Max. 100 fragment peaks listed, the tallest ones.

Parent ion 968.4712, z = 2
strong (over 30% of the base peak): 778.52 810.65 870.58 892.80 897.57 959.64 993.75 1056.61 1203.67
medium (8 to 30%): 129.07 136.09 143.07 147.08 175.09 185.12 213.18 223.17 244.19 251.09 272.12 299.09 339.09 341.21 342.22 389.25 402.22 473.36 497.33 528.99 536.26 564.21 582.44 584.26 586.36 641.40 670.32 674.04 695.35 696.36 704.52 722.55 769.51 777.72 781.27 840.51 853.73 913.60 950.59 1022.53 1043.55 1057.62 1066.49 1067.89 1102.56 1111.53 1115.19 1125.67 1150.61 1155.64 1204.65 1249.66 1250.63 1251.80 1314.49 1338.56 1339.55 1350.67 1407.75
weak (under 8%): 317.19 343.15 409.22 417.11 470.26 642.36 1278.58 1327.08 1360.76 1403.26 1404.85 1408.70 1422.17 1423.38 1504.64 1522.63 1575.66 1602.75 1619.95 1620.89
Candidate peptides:
1) AASSPDGFFWTQGSPKPR (confident, 99%)
Chemical formula: C88H126N24O26
Bond coverage: 13 of 17
Measured neutral mass: 1934.928 Da
Residues the ladder does not order: P5-D6, P15-K16
Peaks accounted for: 175.09 y1 | 272.12 y2 | 497.33 y4 | 584.26 y5 | 641.40 y6 | 769.51 y7 | 870.58 y8 | 1056.61 y9 | 528.99 y9^2+ | 1203.67 y10 | 1350.67 y11 | 1407.75 y12 | 704.52 y12^2+ | 1619.95 y14 | 810.65 y14^2+ | 897.57 y16^2+ | 143.07 b2 | 317.19 b4 | 586.36 b7 | 1066.49 b10 | 1602.75 y14-NH3 | 299.09 b4-H2O | 1278.58 b12-NH3 | 959.64 precursor-H2O^2+ | 642.36 y6 isotope | 1057.62 y9 isotope | 1204.65 y10 isotope | 1408.70 y12 isotope | 1620.89 y14 isotope

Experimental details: The biological source of the sample is Mus musculus. The study examines the order of chromatin and transcription changes during X chromosome loss of activity, induced by doxycycline-driven Xist expression in female mouse embryonic stem cells. To find HDAC3 interaction partners, anti-FLAG immunoprecipitations from endogenously 3xFLAG-tagged HDAC3 cells were compared with untagged parental cells by label-free mass spectrometry, in five replicates each. Sample details: strain: TX1072 female embryonic stem cell line or derived clone; material: embryonic stem cell nuclear extract; extract: anti-FLAG immunoprecipitation, on-bead digest. Protease: trypsin. Fragment spectra were generated by HCD and measured on Orbitrap Fusion. Low-resolution MS/MS; allow 0.5 m/z on fragment masses.